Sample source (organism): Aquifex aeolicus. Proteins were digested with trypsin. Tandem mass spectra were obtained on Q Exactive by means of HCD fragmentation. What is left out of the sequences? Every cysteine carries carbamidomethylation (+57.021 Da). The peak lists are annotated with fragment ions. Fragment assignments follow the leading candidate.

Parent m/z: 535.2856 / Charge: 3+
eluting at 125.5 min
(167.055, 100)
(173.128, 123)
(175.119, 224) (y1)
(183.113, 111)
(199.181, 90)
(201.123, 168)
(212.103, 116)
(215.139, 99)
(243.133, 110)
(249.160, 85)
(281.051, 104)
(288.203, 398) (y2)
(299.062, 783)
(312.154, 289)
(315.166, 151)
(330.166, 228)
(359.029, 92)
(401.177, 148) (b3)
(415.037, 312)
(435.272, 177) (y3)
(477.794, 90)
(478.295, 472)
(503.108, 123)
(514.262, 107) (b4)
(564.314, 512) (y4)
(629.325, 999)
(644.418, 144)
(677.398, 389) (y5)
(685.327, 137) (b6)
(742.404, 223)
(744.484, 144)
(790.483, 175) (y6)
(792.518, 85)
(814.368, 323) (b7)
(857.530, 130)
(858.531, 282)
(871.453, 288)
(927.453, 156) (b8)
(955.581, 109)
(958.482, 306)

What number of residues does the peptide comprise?
Peptide length = 13 residues.

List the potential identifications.
1. REDINGELIEFIR, probability 99%

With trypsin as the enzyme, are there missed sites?
Cleavage did not occur after R1; the total is 1.

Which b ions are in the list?
b3, b4, b6, b7 and b8.

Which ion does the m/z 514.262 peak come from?
The m/z 514.262 peak is b4, meaning the first 4 residues (REDI), charge 1+.